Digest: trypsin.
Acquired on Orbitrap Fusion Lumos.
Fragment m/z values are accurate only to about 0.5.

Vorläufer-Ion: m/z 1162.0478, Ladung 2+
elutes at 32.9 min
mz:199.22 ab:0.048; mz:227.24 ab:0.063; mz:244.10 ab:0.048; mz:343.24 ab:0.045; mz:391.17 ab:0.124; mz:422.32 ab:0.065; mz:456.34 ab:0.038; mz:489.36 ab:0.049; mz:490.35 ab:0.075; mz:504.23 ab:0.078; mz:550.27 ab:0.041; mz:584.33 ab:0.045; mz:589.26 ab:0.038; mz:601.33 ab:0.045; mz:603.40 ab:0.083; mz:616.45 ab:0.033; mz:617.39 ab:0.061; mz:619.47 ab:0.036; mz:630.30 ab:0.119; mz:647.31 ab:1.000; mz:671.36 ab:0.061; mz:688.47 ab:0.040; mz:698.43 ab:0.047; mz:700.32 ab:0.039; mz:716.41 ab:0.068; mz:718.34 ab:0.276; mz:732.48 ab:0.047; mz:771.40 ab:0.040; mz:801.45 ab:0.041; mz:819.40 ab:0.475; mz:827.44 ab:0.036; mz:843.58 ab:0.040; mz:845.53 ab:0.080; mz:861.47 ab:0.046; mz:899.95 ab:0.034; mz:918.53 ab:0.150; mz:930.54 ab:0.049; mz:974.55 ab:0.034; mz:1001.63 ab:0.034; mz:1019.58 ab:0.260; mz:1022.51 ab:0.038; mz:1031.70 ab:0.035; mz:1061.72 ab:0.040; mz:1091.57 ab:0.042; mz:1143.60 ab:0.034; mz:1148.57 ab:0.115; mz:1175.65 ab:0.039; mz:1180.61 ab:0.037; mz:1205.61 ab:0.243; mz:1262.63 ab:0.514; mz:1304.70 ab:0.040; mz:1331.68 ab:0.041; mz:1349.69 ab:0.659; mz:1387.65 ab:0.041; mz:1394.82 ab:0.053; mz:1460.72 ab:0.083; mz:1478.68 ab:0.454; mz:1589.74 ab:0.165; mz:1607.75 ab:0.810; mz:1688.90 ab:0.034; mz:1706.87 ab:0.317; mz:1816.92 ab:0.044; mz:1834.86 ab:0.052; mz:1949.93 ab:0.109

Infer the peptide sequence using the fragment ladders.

Taking the precursor at m/z 1162.0478 with its charge of 2+, we get a neutral mass of 2322.081 Da.

The y ladder begins at 19.018 (water plus a proton) and is read from the C-terminus:
y? 422.32: +403.30 = an unassigned stretch
y? 550.27: +127.95 = a gap that could be K/Q, or A + G
y? 647.31: +97.04 = P
y? 718.34: +71.03 = A
y? 819.40: +101.06 = T
y? 918.53: +99.13 = V
y? 1019.58: +101.05 = T
y? 1148.57: +128.99 = E
y? 1205.61: +57.04 = G
y? 1262.63: +57.02 = G
y? 1349.69: +87.06 = S
y? 1478.68: +128.99 = E
y? 1607.75: +129.07 = E
y? 1706.87: +99.12 = V
y? 1834.86: +127.99 = K/Q
y? 1949.93: +115.07 = D
From the last y ion to the intact peptide (MH+): 373.16 = an unassigned stretch

b series, N-terminal end first, starting from the mass of a proton (1.007):
b2 227.24: +226.23 = a gap that could be E + P, or L/I + L/I
b4 489.36: +262.12 = a gap that could be D + F, or D + M(+15.99), or M + M, or V + Y
b5 617.39: +128.03 = K/Q
b6 716.41: +99.02 = V
b7 845.53: +129.12 = E
b8 974.55: +129.02 = E
b9 1061.72: +87.17 = S
b? 1175.65: +113.93 = a gap consistent with N, or G + G
b? 1304.70: +129.05 = E

From b 227.24, y 1949.93 and the neutral mass: 146.93 = F

What the steps support is [226.23]FD(K/Q)VEESGGETVTAP[127.95][403.30]; they leave the rest open.

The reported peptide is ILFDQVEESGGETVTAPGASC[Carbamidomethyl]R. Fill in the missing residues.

226.23: IL, 226.168 by calculation
127.95: GA, 128.059 by calculation
403.30: SC[Carbamidomethyl]R, 403.164 by calculation
Calculated mass 2322.080 Da; observed 2322.081 Da.

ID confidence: 99%
Identified fragments:
mz,ion
199.22,a_2
227.24,b_2
422.32,y_3
489.36,b_4
550.27,y_5
603.40,y_12^2
617.39,b_5
630.30,y_6-NH3
647.31,y_6
688.47,a_6
698.43,b_6-H2O
700.32,y_7-H2O
716.41,b_6
718.34,y_7
801.45,y_8-H2O
819.40,y_8
827.44,b_7-H2O
845.53,b_7
918.53,y_9
974.55,b_8
1001.63,y_10-H2O
1019.58,y_10
1061.72,b_9
1148.57,y_11
1175.65,b_11
1205.61,y_12
1262.63,y_13
1304.70,b_12
1331.68,y_14-H2O
1349.69,y_14
1387.65,b_13-H2O
1460.72,y_15-H2O
1478.68,y_15
1589.74,y_16-H2O
1607.75,y_16
1688.90,y_17-H2O
1706.87,y_17
1816.92,y_18-H2O
1834.86,y_18
1949.93,y_19